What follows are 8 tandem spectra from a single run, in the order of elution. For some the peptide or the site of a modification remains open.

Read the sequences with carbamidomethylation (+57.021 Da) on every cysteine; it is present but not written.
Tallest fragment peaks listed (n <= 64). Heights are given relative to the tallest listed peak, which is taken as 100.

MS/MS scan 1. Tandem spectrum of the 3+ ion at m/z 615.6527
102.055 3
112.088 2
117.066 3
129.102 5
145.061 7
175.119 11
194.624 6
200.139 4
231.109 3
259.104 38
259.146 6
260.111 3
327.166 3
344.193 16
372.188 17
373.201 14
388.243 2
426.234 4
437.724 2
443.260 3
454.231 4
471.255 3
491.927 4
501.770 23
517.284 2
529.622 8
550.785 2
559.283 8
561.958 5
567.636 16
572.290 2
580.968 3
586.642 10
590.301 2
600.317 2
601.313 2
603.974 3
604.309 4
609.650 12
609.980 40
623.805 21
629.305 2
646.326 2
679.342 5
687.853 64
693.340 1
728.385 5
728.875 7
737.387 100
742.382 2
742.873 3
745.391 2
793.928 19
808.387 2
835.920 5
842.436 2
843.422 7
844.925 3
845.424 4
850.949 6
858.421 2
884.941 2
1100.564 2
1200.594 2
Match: not identified

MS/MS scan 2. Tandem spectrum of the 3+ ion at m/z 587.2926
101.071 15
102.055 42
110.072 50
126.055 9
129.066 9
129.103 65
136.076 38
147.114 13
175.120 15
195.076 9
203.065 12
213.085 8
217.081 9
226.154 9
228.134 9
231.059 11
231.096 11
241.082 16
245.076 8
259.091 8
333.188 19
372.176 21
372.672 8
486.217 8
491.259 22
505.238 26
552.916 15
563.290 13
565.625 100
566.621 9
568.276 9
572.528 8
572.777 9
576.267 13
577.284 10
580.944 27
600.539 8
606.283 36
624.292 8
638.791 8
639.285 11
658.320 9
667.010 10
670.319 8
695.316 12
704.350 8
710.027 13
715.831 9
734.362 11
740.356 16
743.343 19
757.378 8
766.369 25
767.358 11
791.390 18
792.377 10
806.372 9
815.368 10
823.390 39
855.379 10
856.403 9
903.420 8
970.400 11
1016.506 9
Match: INTDRGVM(+15.99)IHDSQTR selected as M+1 (0.99)
Assigned peaks: y1 175.120 | y4 491.259 | y5 606.283 | y6 743.343 | y6²⁺ 372.176 | y11²⁺ 658.320 | y12²⁺ 715.831 | y13²⁺ 766.369 | y14²⁺ 823.390 | b2 228.134 | b8 903.420 | b9 1016.506 | b10²⁺ 577.284 | y14-CH4SO²⁺ 791.390 | precursor-CH4SO³⁺ 565.625 | precursor-H2O³⁺ 580.944 | immonium Q 101.071 | immonium H 110.072

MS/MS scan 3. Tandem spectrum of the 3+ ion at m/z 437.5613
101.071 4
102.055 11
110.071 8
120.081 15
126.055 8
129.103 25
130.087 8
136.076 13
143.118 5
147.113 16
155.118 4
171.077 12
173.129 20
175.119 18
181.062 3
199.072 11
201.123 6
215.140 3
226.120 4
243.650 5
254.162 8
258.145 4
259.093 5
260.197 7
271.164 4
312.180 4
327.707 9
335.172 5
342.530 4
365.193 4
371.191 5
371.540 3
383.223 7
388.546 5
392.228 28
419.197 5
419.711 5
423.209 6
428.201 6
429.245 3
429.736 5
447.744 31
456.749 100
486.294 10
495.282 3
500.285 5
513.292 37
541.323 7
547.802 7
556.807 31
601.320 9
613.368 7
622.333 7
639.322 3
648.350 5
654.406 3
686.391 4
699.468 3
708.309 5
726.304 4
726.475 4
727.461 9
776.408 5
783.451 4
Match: STDHSPTVPELK (0.80)
Assigned peaks: y1 147.113 | y2 260.197 | y4 486.294 | y4²⁺ 243.650 | b7 726.304 | y1-H2O 129.103 | y1-NH3 130.087 | b2-H2O 171.077 | immonium E 102.055 | immonium H 110.071

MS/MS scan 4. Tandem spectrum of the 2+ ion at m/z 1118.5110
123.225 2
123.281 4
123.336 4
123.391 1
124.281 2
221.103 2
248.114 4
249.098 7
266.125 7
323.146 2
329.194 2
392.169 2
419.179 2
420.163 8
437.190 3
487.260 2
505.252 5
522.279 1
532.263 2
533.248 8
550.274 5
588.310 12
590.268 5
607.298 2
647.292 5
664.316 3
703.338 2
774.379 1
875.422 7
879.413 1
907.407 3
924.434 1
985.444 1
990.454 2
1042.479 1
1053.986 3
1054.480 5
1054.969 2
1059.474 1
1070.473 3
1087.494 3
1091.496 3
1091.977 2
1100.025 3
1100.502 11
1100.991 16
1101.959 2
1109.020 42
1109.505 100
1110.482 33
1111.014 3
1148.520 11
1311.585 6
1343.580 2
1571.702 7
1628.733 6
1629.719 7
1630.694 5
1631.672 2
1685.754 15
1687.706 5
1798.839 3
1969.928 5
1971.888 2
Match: QHGNIGGPYYGTN(+0.98)TADTGTGPR selected as M+1 (0.90)
Assigned peaks: y3 329.194 | y5 487.260 | y6 588.310 | y7 703.338 | y8 774.379 | y9 875.422 | y10 990.454 | y11 1091.496 | y12 1148.520 | y13 1311.585 | y15 1571.702 | y16 1628.733 | y17 1685.754 | y18 1798.839 | y20²⁺ 985.444 | y21²⁺ 1053.986 | b2 266.125 | b3 323.146 | b4 437.190 | b5 550.274 | b6 607.298 | b7 664.316 | b9 924.434 | b10 1087.494 | b2-H2O 248.114 | b2-NH3 249.098 | b4-H2O 419.179 | b4-NH3 420.163 | b5-H2O 532.263 | b5-NH3 533.248 | b6-NH3 590.268 | b7-NH3 647.292 | b9-NH3 907.407 | b10-NH3 1070.473 | b13-NH3 1343.580 | b16-NH3 1630.694 | a5 522.279 | precursor-NH3²⁺ 1109.505 | y21²⁺ iso1 1054.480

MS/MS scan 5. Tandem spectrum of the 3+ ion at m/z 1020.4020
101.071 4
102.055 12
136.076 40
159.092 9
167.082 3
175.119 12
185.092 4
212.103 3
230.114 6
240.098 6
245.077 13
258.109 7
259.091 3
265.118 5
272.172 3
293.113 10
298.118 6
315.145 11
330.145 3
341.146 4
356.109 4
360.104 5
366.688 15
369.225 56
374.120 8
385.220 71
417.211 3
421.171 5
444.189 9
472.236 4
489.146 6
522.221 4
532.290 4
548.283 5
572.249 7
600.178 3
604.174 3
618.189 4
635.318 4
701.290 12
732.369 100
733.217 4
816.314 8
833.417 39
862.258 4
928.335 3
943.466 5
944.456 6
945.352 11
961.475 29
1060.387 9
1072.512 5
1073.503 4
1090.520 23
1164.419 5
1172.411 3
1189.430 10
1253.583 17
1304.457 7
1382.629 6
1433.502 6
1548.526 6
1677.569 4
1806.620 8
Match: WQEQEDEDEDEDEEYEQTPSYP(+15.99)PR (0.65); or WQEQEDEDEDEDEEYEQTPSYPP(+15.99)R (0.05)
Too few site-determining ions to place the modification firmly.
Assigned peaks (best match): y1 175.119 | y2 272.172 | y3 385.220 | y4 548.283 | y5 635.318 | y6 732.369 | y6²⁺ 366.688 | y7 833.417 | y7²⁺ 417.211 | y8 961.475 | y9 1090.520 | y10 1253.583 | y11 1382.629 | b2 315.145 | b3 444.189 | b4 572.249 | b5 701.290 | b6 816.314 | b7 945.352 | b8 1060.387 | b9 1189.430 | b10 1304.457 | b11 1433.502 | b12 1548.526 | b13 1677.569 | b14 1806.620 | y8-H2O 943.466 | y8-NH3 944.456 | y8-H2O²⁺ 472.236 | y9-H2O 1072.512 | b2-NH3 298.118 | b7-NH3 928.335 | b9-NH3 1172.411 | PS-H2O internal 167.082 | PS internal 185.092 | QT-H2O internal 212.103 | QT internal 230.114 | QE-H2O internal 240.098 | ED internal 245.077 | QE internal 258.109 | EE internal 259.091 | EY-CO internal 265.118 | EY internal 293.113 | EDE-H2O internal 356.109 | DED internal 360.104 | EDE internal 374.120 | YEQ internal 421.171 | EDED internal 489.146 | YEQT internal 522.221 | immonium Q 101.071 | immonium E 102.055 | immonium Y 136.076 | immonium W 159.092

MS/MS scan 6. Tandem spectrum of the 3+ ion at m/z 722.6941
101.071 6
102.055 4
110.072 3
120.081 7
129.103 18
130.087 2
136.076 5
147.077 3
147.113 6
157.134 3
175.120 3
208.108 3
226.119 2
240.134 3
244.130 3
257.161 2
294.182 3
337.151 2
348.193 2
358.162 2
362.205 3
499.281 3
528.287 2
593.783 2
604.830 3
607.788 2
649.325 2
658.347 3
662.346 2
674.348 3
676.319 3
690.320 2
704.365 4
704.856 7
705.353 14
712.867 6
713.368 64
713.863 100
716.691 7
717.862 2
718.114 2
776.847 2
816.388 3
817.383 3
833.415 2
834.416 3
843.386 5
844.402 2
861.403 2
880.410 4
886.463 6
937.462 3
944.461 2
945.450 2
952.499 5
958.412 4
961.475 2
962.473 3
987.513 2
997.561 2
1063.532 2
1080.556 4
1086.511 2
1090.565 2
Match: REEIGEEN(+0.98)KQSSLEEIFK (0.90)
Error: +5.4 ppm
Assigned peaks: y1 147.113 | y2 294.182 | y8 952.499 | y9 1080.556 | y10²⁺ 604.830 | y11²⁺ 662.346 | b7 843.386 | b8 958.412 | b9 1086.511 | b10²⁺ 607.788 | b15²⁺ 880.410 | y1-H2O 129.103 | y1-NH3 130.087 | y9-NH3 1063.532 | y12-H2O²⁺ 717.862 | precursor-H2O³⁺ 716.691 | immonium Q 101.071 | immonium E 102.055 | immonium F 120.081

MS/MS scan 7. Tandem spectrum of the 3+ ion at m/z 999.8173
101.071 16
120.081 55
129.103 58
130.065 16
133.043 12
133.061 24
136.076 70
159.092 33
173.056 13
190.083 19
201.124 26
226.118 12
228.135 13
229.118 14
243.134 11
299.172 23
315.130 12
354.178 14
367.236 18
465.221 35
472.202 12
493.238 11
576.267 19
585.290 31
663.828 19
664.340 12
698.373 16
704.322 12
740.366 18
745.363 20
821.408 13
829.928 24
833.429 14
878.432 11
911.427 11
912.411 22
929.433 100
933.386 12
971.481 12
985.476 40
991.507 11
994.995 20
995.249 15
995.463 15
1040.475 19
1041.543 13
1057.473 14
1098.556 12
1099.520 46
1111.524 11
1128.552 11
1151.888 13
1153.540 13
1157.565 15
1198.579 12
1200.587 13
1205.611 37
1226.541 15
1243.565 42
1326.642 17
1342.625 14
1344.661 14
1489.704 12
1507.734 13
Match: QSQVSELKYEGN(-17.03)WGPLVNPESQQGSPR (0.15); or Q(-17.03)SQVSELKYEGNWGPLVNPESQQGSPR (0.10); or QSQ(-17.03)VSELKYEGNWGPLVNPESQQGSPR (0.10)
Too few site-determining ions to place the modification firmly.
Assigned peaks (best match): y9 985.476 | y9²⁺ 493.238 | y10 1099.520 | y11 1198.579 | y19-H2O²⁺ 1040.475 | b20-NH3²⁺ 1111.524 | a1 101.071 | immonium Y 136.076 | immonium W 159.092

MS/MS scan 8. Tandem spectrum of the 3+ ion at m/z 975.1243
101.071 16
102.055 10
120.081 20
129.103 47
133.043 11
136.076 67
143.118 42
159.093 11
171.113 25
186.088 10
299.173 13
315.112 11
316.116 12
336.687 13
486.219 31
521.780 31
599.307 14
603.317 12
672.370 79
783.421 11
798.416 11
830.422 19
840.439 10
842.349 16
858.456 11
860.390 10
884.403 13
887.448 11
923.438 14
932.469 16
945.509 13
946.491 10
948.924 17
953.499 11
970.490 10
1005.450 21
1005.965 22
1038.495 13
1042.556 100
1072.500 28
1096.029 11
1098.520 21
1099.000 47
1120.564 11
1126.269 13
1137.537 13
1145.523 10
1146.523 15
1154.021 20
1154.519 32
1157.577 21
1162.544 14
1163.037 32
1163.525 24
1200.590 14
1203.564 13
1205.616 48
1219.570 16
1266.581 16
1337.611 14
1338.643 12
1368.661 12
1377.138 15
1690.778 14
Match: AVEDAIQWLEGNQMAEVDEFEDKQK selected as M+1 (0.75); or AVEDAIQ(+0.98)WLEGNQMAEVDEFEDKQK (0.05)
Either deamidation, or the instrument picked a heavier isotope.
Assigned peaks (best match): y7 923.438 | y9 1137.537 | y10 1266.581 | y11 1337.611 | y15²⁺ 884.403 | y16²⁺ 948.924 | y17²⁺ 1005.450 | y18²⁺ 1098.520 | y19²⁺ 1162.544 | b2 171.113 | b5 486.219 | b6 599.307 | y1-H2O 129.103 | y19-NH3²⁺ 1154.021 | a2 143.118 | EDA internal 316.116 | immonium Q 101.071 | immonium E 102.055 | immonium F 120.081 | immonium W 159.093 | y19-NH3²⁺ iso1 1154.519 | y19²⁺ iso1 1163.037

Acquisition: Protein digestion was performed with trypsin. The instrument in this experiment was Orbitrap Exploris 480; ions were fragmented by HCD.